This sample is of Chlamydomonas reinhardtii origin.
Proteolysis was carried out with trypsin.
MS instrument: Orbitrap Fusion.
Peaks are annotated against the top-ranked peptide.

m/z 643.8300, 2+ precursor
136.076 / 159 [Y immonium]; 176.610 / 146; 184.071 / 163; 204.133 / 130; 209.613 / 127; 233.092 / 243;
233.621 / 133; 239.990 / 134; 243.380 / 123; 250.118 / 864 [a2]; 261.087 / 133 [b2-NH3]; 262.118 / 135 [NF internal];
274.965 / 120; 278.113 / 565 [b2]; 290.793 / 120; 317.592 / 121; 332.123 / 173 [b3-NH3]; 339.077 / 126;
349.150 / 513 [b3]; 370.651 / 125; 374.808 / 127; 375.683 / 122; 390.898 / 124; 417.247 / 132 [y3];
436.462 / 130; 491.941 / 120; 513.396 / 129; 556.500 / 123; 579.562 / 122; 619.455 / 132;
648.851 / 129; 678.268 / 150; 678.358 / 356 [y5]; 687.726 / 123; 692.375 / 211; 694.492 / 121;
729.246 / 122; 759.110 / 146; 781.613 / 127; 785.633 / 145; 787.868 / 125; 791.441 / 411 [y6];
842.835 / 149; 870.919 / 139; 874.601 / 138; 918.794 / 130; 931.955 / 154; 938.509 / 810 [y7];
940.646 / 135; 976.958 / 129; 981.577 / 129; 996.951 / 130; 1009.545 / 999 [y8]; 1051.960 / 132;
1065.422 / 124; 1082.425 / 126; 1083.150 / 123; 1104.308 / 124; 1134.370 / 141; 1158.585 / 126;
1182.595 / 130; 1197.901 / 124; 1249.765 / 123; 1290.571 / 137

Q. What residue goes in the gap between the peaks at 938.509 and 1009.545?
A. It works out to 71.036, which fits alanine (A) (residue mass 71.037).

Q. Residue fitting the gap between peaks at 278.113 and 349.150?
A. Between the peaks lies a gap of 71.037, matching alanine (A), for which the residue mass is 71.037.

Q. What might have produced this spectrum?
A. NYAFINFLER
Match confidence: secure

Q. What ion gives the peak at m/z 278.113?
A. Identity of m/z 278.113: b2 - the first 2 residues (NY), charge 1+.

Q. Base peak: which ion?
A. For m/z 1009.545, the assignment is y8: the last 8 residues (AFINFLER), charge 1+.

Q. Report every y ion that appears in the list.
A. y3, y5, y6, y7 and y8.

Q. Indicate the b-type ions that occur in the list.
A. b2 and b3.